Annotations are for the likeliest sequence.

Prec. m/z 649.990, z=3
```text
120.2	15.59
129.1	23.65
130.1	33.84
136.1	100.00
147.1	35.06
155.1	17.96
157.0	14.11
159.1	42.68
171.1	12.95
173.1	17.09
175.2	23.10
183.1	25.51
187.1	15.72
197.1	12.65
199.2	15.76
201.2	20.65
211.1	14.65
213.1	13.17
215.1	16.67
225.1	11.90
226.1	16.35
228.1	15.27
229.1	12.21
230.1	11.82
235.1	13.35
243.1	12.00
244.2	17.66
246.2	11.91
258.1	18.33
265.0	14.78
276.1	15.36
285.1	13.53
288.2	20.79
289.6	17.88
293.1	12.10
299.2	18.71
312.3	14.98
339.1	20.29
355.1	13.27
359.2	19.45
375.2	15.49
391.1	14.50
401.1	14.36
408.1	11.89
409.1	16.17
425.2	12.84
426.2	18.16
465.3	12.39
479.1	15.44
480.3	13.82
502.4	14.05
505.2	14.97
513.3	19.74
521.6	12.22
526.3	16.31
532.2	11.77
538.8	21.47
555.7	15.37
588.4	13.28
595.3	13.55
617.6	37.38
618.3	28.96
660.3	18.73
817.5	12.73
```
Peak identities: none
First choice: no confident match

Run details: organism=Mus musculus. These spectra were measured on Orbitrap Fusion Lumos. Fragment tolerance: 0.5 m/z.